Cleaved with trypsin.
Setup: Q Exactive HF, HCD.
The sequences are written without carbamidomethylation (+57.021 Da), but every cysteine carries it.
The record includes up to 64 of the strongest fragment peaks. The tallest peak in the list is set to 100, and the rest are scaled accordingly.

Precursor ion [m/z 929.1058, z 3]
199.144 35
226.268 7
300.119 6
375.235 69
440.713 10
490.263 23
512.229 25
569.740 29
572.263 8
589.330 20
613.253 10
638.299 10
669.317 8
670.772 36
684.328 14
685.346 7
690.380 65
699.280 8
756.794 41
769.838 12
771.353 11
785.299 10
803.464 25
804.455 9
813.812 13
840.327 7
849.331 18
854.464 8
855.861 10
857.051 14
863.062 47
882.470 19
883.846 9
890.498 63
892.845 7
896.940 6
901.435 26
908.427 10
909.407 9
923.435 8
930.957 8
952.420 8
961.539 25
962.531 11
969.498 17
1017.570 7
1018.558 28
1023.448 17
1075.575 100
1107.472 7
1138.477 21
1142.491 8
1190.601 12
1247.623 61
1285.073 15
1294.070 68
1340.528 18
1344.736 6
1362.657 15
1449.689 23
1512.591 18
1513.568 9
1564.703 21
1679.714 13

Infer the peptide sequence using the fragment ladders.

The precursor ion (m/z 929.1058, charge 3+) has a neutral mass of 2784.296 Da.

Starting from water plus a proton (19.018), the y series reads from the C-terminus:
y? 375.235: +356.217 = an unresolved gap
y? 490.263: +115.028 = D
y? 589.330: +99.067 = V
y? 690.380: +101.050 = T
y? 803.464: +113.084 = L/I
y? 890.498: +87.034 = S
y? 961.539: +71.041 = A
y? 1018.558: +57.019 = G
y? 1075.575: +57.017 = G
y? 1190.601: +115.026 = D
y? 1247.623: +57.022 = G
y? 1362.657: +115.034 = D
y? 1449.689: +87.032 = S
y? 1564.703: +115.014 = D
y? 1679.714: +115.011 = D
Remaining mass between the last y ion and MH+: 1105.59 = an unresolved gap

b ladder, starting at 1.007 for a proton, read from the N-terminus:
b2 199.144: +198.137 = tentatively V + V
b? 882.470: +683.326 = an unresolved gap
b? 969.498: +87.028 = S

From b 969.498, y 1679.714 and the neutral mass: 137.10 = H

That gives [198.137 Da][683.326 Da]SHDDSDGDGGASLTVD[356.217 Da]; these steps do not settle the rest. L stands for leucine or isoleucine, which have the same mass.

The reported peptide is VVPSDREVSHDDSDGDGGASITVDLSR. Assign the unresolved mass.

The gap of 198.137 is VV, calculated 198.137.
The gap of 683.326 is PSDREV, calculated 683.324.
The gap of 356.217 is LSR, calculated 356.217.
Whole peptide: calculated 2784.280 Da, measured 2784.296.

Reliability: secure, 99%
Ion assignments:
199.144,b2
300.119,int PSD
375.235,y3
490.263,y4
589.330,y5
684.328,int PSDREV
690.380,y6
769.838,b14++
803.464,y7
855.861,b16++
863.062,y25+++
882.470,b8
890.498,y8
923.435,precursor-NH3+++
952.420,y19++
961.539,y9
969.498,b9
1018.558,y10
1075.575,y11
1190.601,y12
1247.623,y13
1285.073,y25-H2O++
1294.070,y25++
1362.657,y14
1449.689,y15
1564.703,y16
1679.714,y17